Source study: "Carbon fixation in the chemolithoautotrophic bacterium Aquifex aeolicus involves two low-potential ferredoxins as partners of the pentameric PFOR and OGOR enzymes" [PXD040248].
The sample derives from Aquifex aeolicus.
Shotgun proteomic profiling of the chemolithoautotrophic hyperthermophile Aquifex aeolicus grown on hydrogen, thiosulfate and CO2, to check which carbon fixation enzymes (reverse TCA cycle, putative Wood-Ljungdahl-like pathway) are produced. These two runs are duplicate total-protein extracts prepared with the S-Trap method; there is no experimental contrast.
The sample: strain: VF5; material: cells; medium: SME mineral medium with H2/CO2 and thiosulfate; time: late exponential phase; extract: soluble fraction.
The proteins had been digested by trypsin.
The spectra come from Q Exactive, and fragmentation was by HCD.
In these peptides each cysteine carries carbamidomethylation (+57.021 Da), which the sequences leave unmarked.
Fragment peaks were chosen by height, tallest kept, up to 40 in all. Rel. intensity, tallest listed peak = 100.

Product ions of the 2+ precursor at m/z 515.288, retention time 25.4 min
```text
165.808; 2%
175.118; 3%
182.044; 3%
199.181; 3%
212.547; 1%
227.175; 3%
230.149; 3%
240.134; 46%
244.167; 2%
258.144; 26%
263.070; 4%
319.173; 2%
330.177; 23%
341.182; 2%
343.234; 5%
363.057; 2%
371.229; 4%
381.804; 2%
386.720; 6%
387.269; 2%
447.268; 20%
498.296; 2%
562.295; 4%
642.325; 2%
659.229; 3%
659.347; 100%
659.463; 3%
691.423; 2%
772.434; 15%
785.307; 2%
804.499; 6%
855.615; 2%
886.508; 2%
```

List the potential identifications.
{"GSIIPDKGSR": 0.99}

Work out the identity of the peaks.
{"y1": 175.118, "II-CO internal": 199.181, "II internal": 227.175, "a3": 230.149, "b3-H2O": 240.134, "b3": 258.144, "y3": 319.173, "y6 2+": 330.177, "PDK internal": 341.182, "a4": 343.234, "b4": 371.229, "y7 2+": 386.720, "y4": 447.268, "y5": 562.295, "y6-NH3": 642.325, "y6": 659.347, "y7": 772.434}

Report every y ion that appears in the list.
y1, y3, y4, y5, y6 and y7.

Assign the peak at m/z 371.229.
The peak at m/z 371.229 belongs to b4, i.e. the first 4 residues (GSII), charge 1+.